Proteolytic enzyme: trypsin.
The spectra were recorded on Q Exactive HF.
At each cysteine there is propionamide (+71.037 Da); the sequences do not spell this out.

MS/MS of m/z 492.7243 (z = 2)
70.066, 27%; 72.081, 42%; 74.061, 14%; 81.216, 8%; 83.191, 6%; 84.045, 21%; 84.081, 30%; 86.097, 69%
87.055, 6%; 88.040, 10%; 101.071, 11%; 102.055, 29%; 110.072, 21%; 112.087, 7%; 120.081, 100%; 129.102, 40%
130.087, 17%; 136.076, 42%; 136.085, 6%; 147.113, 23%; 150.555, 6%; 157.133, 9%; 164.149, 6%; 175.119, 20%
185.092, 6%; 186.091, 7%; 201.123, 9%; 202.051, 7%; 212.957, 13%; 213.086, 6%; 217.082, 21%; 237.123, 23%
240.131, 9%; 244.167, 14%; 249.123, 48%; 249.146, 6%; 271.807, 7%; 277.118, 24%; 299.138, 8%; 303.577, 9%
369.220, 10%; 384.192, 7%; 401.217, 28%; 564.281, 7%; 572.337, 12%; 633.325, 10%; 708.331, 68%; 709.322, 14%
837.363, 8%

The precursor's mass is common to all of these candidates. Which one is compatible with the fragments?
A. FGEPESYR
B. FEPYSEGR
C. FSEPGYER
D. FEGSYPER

Candidate D. Matches (b and y ions) = 2 for A, 4 for B, 2 for C and 6 for D.

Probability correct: 0.99
Explained peaks: 70.066 -> P immonium; 84.045 -> E-H2O immonium; 102.055 -> E immonium; 112.087 -> R-NH3 immonium; 120.081 -> F immonium; 136.076 -> Y immonium; 175.119 -> y(1); 249.123 -> a(2); 277.118 -> b(2); 384.192 -> y(3)-NH3; 401.217 -> y(3); 564.281 -> y(4); 708.331 -> y(6); 837.363 -> y(7)